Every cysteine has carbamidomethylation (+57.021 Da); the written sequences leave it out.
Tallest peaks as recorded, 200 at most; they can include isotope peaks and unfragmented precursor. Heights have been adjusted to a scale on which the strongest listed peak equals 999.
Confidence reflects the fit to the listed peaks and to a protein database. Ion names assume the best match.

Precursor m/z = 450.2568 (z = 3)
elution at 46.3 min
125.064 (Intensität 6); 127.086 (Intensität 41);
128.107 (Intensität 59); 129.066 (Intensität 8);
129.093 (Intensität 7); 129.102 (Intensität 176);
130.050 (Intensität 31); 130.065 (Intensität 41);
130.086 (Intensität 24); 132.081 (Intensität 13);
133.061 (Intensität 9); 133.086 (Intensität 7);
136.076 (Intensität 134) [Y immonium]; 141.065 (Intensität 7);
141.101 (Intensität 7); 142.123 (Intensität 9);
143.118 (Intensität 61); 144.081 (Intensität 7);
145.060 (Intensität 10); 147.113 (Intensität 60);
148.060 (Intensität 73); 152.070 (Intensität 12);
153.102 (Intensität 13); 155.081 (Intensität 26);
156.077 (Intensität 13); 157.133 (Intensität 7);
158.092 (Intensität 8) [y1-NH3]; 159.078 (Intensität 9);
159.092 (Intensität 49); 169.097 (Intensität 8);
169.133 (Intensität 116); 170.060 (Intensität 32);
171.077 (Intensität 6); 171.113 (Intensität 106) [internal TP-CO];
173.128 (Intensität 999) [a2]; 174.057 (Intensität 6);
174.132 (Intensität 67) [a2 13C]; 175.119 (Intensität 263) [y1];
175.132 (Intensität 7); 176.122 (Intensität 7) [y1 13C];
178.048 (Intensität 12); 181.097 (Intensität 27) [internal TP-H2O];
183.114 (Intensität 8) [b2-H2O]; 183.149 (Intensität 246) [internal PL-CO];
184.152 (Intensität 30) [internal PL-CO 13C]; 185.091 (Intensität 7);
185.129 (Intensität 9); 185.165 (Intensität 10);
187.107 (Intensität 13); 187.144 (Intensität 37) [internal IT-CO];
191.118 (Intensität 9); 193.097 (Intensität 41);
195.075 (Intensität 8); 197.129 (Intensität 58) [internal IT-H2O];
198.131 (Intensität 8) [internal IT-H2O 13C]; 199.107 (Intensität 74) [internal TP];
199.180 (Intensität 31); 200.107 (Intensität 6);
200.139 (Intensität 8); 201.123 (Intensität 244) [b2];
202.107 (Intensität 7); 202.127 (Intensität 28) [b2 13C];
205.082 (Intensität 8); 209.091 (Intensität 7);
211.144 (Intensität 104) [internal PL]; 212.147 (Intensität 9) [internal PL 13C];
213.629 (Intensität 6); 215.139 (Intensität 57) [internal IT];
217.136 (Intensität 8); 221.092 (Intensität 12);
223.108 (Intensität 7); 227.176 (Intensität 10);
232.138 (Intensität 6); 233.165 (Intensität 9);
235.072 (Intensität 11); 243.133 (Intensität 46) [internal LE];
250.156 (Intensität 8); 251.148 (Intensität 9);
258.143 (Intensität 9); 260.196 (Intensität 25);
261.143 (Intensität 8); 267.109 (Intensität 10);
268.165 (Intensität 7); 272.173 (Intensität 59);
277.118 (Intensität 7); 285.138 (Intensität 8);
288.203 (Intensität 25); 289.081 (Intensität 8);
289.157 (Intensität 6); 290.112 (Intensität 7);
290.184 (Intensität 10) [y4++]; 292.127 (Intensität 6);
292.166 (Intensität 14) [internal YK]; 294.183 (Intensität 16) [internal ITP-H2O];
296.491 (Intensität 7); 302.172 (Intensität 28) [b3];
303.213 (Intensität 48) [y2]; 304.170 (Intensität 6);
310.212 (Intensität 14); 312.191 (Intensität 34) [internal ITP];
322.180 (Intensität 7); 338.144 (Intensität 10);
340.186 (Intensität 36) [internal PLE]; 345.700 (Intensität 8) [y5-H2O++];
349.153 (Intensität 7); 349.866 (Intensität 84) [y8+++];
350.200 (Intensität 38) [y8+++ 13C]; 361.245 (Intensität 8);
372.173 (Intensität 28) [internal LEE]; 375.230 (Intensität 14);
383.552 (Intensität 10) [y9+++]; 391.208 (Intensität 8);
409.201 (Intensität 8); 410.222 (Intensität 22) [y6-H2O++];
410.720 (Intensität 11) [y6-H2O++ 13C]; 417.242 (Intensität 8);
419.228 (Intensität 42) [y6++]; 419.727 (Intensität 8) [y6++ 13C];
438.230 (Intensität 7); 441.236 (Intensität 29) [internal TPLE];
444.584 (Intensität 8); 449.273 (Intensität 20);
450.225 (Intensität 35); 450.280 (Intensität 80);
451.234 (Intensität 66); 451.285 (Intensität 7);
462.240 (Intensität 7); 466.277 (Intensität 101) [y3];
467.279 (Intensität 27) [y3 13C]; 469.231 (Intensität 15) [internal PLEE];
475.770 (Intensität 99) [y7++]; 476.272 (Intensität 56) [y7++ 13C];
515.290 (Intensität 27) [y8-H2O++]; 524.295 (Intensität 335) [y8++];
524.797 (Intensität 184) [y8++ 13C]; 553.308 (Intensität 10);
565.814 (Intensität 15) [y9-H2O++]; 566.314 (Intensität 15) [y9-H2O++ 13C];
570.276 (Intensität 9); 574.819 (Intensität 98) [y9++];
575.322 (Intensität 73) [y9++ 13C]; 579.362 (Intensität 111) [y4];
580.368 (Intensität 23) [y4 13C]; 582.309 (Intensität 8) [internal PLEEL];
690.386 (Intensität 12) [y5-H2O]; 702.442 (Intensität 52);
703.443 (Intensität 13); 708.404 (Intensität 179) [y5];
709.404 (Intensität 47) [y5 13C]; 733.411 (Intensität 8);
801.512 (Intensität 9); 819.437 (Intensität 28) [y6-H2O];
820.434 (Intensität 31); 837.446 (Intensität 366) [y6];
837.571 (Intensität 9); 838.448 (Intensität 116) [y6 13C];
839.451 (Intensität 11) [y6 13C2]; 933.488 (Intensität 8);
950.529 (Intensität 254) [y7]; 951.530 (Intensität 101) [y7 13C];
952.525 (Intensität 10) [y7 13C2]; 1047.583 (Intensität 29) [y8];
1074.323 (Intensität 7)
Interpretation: SITPLEELYKR, secure
Precursor mass error: +6.5 ppm | Matched intensity: 74% | Cleavages seen: 9 of 10 | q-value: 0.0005 | Source protein: Rab GDP dissociation inhibitor alpha (GDI1, P31150) | Measured neutral mass: 1347.749 Da | Termini: one end was not made by the enzyme | Stretches of unproven order: S1-I2

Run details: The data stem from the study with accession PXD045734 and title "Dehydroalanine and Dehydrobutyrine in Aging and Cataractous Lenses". The material is from Homo sapiens. Conditions of this sample: material: lens fiber cells; extract: urea-insoluble fraction; lens region: cortex. Digestion was done with trypsin. Mass spectrometer Q Exactive, fragmentation HCD.